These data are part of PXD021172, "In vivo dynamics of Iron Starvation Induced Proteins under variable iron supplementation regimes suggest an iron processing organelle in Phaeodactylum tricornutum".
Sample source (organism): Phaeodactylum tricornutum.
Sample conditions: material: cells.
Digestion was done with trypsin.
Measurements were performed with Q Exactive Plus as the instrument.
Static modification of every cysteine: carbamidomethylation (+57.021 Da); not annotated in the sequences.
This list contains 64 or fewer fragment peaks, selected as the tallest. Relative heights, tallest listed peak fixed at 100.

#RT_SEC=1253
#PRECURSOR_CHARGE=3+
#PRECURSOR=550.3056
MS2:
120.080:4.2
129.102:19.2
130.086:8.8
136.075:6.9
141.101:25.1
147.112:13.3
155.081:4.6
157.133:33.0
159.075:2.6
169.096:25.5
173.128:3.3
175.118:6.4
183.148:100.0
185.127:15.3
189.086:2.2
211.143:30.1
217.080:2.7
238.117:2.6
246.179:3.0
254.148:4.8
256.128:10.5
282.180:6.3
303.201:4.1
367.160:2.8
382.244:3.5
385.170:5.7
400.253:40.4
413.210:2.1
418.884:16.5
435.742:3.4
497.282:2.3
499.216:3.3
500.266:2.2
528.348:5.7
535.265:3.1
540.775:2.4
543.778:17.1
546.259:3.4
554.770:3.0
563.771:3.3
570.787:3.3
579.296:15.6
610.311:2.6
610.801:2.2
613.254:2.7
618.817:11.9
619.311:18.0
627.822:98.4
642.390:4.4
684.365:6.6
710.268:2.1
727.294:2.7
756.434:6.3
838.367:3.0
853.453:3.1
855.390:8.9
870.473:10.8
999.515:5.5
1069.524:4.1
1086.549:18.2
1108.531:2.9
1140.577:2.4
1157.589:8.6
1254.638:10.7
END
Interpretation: LAPLPASENNNKPGVK
Est. probability: 99%
Mods: none
Explained intensity: 88%
Bond coverage: 14 of 15
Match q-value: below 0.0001
Source protein: Uncharacterized protein (PHATR_44054, B5Y576)
Residues: 125-140
Species: Phaeodactylum tricornutum
Observed mass: 1647.895 Da
Assignments: 147.112 = y(1) +K, 246.179 = y(2) +V, 303.201 = y(3) +G, 400.253 = y(4) +P, 528.348 = y(5) +K, 642.390 = y(6) +N, 756.434 = y(7) +N, 870.473 = y(8) +N, 435.742 = y(8)(2+), 999.515 = y(9) +E, 500.266 = y(9)(2+), 1086.549 = y(10) +S, 543.778 = y(10)(2+), 1157.589 = y(11) +A, 579.296 = y(11)(2+), 1254.638 = y(12) +P, 627.822 = y(12)(2+), 684.365 = y(13)(2+) +L, 185.127 = b(2) +LA, 282.180 = b(3) +P, 129.102 = y(1)-H2O, 130.086 = y(1)-NH3, 382.244 = y(4)-H2O, 853.453 = y(8)-NH3, 1069.524 = y(10)-NH3, 535.265 = y(10)-NH3(2+), 570.787 = y(11)-NH3(2+), 618.817 = y(12)-H2O(2+), 619.311 = y(12)-NH3(2+), 157.133 = a(2), 141.101 = int AP-CO, 155.081 = int PG, 159.075 = int AS, 169.096 = int AP, 183.148 = int PL-CO, 189.086 = int SE-CO, 211.143 = int PL, 217.080 = int SE, 238.117 = int PAS-H2O, 254.148 = int PGV, 256.128 = int PAS, 385.170 = int PASE, 499.216 = int PASEN, 613.254 = int PASENN